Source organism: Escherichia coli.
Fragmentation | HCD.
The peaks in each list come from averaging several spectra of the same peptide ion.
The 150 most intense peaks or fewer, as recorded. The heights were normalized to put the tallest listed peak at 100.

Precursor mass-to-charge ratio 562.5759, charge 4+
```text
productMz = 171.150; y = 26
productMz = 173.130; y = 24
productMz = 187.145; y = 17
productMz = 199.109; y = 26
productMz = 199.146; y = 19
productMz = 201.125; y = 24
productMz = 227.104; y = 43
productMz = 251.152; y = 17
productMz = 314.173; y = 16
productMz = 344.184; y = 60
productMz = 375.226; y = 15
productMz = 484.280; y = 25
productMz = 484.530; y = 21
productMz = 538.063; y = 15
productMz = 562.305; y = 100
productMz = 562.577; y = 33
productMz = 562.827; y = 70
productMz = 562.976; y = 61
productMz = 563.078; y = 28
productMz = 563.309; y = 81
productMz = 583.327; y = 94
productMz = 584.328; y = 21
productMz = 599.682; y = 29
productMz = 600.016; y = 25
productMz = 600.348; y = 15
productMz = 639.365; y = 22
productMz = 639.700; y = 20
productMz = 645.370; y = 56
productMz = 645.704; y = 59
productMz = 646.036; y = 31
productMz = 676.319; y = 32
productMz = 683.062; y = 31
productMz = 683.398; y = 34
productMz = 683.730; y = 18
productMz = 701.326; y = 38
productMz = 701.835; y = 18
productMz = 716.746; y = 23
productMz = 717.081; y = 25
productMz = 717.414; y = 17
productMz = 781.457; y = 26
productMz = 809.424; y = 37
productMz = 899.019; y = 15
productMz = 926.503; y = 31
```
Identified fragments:
y3 375.226
y6 676.319
y17 2+ 899.019
y17 3+ 599.682
y18 3+ 645.370
y18 4+ 484.280
y19 3+ 683.062
y20 3+ 716.746
b2 201.125
a2 173.130
precursor 4+ 562.577
y18 4+ iso1 484.530
precursor 4+ iso1 562.827
precursor 4+ iso2 563.078
y17 3+ iso1 600.016
y17 3+ iso2 600.348
y18 3+ iso1 645.704
y18 3+ iso2 646.036
y19 3+ iso1 683.398
y19 3+ iso2 683.730
y20 3+ iso1 717.081
y20 3+ iso2 717.414
Peptide: VTIHTARPGIVIGKKGEDVEK - very likely, 90%
Modifications: none